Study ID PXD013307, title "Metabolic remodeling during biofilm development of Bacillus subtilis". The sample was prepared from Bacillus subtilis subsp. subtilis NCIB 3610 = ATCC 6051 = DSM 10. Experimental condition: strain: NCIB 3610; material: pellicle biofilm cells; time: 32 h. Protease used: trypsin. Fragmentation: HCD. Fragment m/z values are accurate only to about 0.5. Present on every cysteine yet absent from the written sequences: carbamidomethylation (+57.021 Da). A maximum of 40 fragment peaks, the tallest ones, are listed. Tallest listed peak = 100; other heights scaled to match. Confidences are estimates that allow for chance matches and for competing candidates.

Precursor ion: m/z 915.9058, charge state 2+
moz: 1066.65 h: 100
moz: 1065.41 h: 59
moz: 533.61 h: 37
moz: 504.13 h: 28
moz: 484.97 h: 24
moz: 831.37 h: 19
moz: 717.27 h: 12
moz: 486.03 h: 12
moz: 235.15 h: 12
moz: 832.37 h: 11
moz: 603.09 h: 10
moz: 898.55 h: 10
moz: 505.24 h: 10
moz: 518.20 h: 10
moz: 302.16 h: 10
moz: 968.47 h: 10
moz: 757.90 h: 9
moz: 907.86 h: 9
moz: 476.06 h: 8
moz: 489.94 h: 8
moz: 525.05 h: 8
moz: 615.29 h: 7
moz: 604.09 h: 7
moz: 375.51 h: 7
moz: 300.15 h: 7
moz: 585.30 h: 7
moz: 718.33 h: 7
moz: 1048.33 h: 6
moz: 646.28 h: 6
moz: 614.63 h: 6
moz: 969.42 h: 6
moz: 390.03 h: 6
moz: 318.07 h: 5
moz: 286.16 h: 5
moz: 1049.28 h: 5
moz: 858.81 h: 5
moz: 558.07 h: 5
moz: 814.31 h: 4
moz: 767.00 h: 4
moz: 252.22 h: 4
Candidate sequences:
#1 DSDGEVYPHNAQGAGSAR | almost certain
Modified residues: none
Mass error: +2.3 ppm
Cleavages seen: 10 of 17
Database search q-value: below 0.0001
Protein's organism: Bacillus subtilis
Assigned peaks:
  390.03 y4
  518.20 y6
  646.28 y7
  717.27 y8
  831.37 y9
  968.47 y10
  484.97 y10++
  1065.41 y11
  533.61 y11++
  318.07 b3
  504.13 b5
  603.09 b6
  814.31 y9-NH3
  300.15 b3-H2O
  585.30 b6-H2O
  476.06 a5
  907.86 prec-NH3++
  505.24 b5 iso1
  718.33 y8 iso1
  832.37 y9 iso1
  969.42 y10 iso1